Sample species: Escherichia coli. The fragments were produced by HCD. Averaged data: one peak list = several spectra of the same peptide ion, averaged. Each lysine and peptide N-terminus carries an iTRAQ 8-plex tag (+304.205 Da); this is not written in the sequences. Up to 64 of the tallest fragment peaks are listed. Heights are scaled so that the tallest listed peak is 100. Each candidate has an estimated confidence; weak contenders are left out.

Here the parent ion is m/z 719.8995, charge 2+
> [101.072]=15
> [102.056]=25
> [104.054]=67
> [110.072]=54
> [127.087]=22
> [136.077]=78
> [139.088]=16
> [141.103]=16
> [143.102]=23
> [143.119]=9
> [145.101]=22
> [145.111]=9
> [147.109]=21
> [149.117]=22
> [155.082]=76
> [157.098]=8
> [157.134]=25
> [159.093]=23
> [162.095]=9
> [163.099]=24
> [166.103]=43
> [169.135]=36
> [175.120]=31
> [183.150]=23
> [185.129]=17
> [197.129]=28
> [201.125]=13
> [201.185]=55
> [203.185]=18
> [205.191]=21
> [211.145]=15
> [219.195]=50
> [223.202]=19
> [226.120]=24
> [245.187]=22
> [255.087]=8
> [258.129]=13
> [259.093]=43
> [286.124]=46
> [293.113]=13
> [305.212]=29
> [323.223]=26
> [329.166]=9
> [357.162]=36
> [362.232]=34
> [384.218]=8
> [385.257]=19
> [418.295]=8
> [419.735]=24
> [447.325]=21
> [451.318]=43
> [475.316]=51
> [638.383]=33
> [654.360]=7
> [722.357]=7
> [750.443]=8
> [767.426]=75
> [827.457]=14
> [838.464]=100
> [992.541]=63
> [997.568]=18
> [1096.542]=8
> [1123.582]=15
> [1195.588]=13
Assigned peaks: 245.187: y2 | 362.232: b1 | 475.316: b2 | 638.383: b3 | 767.426: b4 | 838.464: b5 | 992.541: b7 | 1123.582: b8 | 447.325: a2 | 226.120: int. APG | 286.124: int. PGM | 357.162: int. APGM | 102.056: imm E | 104.054: imm M | 136.077: imm Y | 305.212: cleaved tag
Suggested sequence: GIYEAPGMALL - 0.99
Molecular formula: C59[13C]7H107N14[15N]O18S | Calculated mass: 1437.7844 Da | Bond coverage: 8 of 10 | Protein's organism: Escherichia coli | Residues the ladder does not order: P6-G7